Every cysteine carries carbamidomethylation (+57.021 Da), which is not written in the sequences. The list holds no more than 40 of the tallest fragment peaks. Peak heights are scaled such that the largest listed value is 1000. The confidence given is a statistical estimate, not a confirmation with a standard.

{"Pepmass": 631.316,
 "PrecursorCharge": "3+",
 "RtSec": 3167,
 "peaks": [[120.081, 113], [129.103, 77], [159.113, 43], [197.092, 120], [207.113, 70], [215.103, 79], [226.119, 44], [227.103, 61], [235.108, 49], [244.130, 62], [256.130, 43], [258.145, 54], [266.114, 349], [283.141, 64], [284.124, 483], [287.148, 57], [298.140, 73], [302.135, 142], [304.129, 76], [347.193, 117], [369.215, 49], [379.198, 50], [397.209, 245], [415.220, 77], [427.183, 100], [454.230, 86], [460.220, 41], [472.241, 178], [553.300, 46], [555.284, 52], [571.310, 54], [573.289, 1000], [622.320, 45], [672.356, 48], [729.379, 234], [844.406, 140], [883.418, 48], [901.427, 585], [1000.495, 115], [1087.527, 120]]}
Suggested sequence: [+42.0106]-ATSIGVSFSVGDGVPEAEK [0.99]
Mods: acetylation on the N-terminus
Chemical formula: C82H130N20O31
Calculated monoisotopic mass: 1890.9211 Da
Source protein: Dynein light chain Tctex-type protein 2B (DYNLT2B, Q8WW35)
Residues: 2-20
Order taken from the database: A1-T2, S7-F8, P15-E16, A17-K19
Peak labels: 120.081: F immonium, 129.103: y1-H2O, 197.092: b2-H2O, 207.113: SF-CO internal, 215.103: b2, 226.119: GVS-H2O internal, 227.103: PE internal, 235.108: SF internal, 244.130: GVS internal, 258.145: y2-H2O, 284.124: b3-H2O, 287.148: y5^2, 298.140: PEA internal, 302.135: b3, 347.193: y3, 397.209: b4-H2O, 415.220: b4, 427.183: PEAE internal, 454.230: b5-H2O, 472.241: b5, 553.300: b6-H2O, 555.284: y5-H2O, 571.310: b6, 573.289: y5, 672.356: y6, 729.379: y7, 844.406: y8, 883.418: y9-H2O, 901.427: y9, 1000.495: y10, 1087.527: y11

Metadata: Organism of origin: Homo sapiens. The peptides result from digestion with trypsin. Spectra were acquired by HCD fragmentation.